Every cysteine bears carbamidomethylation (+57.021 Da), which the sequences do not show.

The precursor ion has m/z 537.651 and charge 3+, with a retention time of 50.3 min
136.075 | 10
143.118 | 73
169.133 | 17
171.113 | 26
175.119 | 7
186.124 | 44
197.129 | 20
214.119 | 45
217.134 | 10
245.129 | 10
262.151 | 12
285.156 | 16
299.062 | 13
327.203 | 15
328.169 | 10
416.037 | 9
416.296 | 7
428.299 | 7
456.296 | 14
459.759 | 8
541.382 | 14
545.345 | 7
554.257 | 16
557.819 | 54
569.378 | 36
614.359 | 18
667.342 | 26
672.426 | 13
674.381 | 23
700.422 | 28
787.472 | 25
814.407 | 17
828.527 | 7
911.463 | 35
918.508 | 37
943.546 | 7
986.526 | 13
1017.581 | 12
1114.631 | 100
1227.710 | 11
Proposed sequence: AVNVLPVMIEEIRK
Posterior probability: 99%
Elemental formula: C72H127N19O20S
Explained intensity: 65%
Observed mass: 1609.931 Da
Stretches of unproven order: A1-V2, I12-K14
Assignments:
- 143.118: a2
- 169.133: internal PV-CO
- 171.113: b2
- 186.124: internal VN-CO
- 197.129: internal PV
- 214.119: internal VN
- 285.156: b3
- 327.203: internal NVL
- 328.169: internal PVM
- 416.296: y3
- 459.759: y7++
- 545.345: y4
- 557.819: y9++
- 614.359: y10++
- 674.381: y5
- 787.472: y6
- 918.508: y7
- 1017.581: y8
- 1114.631: y9
- 1227.710: y10

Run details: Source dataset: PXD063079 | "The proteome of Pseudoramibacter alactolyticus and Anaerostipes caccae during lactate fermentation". The study covers Anaerostipes caccae and Pseudoramibacter alactolyticus. The sample: material: cells; time: mid-exponential phase. Enzymatic digestion was performed using trypsin. Instrument: Q Exactive, HCD.